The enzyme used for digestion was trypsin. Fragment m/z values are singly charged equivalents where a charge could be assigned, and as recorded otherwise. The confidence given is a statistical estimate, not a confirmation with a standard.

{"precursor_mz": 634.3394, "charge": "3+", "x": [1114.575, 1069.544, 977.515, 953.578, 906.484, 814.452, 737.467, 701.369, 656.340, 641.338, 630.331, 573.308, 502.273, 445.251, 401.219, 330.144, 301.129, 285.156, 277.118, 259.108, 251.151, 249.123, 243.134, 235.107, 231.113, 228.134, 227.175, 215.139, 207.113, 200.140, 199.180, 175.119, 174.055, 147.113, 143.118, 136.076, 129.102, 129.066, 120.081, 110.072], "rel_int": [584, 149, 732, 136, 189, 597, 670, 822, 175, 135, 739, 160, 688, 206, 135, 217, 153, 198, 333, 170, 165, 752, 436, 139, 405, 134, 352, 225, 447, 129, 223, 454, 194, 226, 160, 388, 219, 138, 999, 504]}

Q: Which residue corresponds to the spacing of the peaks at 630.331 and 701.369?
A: Between the peaks lies a gap of 71.038, matching alanine (A), for which the residue mass is 71.037.

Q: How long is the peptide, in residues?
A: It has 19 residues.

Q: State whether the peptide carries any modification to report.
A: No reportable modification.

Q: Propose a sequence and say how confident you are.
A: EFAVNLLHYLAGAGGAAAR
Certainty: high, 99%

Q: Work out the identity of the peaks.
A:
  120.081 imm. F
  701.369 y9
  249.123 a2
  630.331 y8
  977.515 y11
  502.273 y6
  814.452 y10
  1114.575 y12
  110.072 imm. H
  175.119 y1
  136.076 imm. Y
  227.175 int. LL
  277.118 b2
  199.180 int. LL-CO
  330.144 b3-H2O
  445.251 y5
  285.156 int. AVN
  906.484 b8-H2O
  656.340 b6-H2O
  259.108 b2-H2O
  251.151 int. LH
  573.308 y7
  301.129 int. HY
  1069.544 b9-H2O
  129.066 int. AG
  228.134 int. NL
  200.140 int. NL-CO

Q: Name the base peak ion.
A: The ion observed at m/z 120.081 is imm. F. It represents the immonium ion of phenylalanine.

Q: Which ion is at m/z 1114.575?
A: Ion: y12. m/z: 1114.575. Corresponds to the last 12 residues (HYLAGAGGAAAR), charge 1+.

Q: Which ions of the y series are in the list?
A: y1, y5, y6, y7, y8, y9, y10, y11 and y12.